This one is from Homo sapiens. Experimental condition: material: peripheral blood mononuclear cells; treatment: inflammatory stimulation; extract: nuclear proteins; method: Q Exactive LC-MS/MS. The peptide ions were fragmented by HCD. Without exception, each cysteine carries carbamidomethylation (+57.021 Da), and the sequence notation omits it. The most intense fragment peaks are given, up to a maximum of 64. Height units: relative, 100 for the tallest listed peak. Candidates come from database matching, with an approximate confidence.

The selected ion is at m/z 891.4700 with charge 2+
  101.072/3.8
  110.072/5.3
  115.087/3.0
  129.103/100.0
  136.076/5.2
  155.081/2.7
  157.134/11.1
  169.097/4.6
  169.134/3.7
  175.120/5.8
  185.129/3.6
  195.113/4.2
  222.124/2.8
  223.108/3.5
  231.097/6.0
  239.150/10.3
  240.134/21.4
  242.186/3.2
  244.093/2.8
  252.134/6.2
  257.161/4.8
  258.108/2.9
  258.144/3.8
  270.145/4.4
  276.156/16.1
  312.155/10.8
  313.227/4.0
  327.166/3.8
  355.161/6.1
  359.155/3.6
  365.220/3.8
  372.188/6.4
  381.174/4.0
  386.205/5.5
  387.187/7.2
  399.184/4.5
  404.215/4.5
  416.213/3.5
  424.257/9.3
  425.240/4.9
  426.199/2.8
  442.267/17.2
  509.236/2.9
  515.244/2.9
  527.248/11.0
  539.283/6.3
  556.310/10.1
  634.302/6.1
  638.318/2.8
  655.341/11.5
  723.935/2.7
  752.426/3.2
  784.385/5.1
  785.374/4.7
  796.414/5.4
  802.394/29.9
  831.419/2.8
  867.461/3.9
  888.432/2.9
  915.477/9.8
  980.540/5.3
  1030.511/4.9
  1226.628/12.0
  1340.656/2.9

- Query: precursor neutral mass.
  1780.925 Da, i.e. (m/z − 1.00728) × 2.

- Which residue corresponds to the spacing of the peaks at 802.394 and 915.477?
  Observed 113.083, residue mass 113.084, matched to leucine or isoleucine (L/I).

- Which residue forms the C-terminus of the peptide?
  E, that is, glutamate.

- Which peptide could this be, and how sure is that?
  ALKENPVDLPATEQKE
ID confidence: 0.99

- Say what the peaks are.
  101.072 imm Q, 157.134 a2, 185.129 b2, 252.134 int. PAT-H2O, 258.144 y2-H2O, 270.145 int. PAT, 276.156 y2, 312.155 int. PVD, 313.227 b3, 359.155 int. TEQ, 372.188 int. KEN, 386.205 y3-H2O, 387.187 y3-NH3, 404.215 y3, 424.257 b4-H2O, 425.240 b4-NH3, 426.199 int. NPVD, 442.267 b4, 515.244 y4-H2O, 527.248 int. PATEQ, 539.283 b5-NH3, 556.310 b5, 634.302 y5, 655.341 int. PATEQK, 752.426 b7, 784.385 y7-H2O, 785.374 y7-NH3, 802.394 y7, 867.461 b8, 915.477 y8, 980.540 b9, 1030.511 y9, 1226.628 y11, 1340.656 y12

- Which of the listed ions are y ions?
  y2, y3, y5, y7, y8, y9, y11 and y12.

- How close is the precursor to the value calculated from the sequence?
  The calculated value is m/z 891.4676, and the resulting error is +2.7 ppm.

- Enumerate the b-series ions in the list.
  b2, b3, b4, b5, b7, b8 and b9.

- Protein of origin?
  TERF1-interacting nuclear factor 2 (TINF2, Q9BSI4), residues 339 to 354.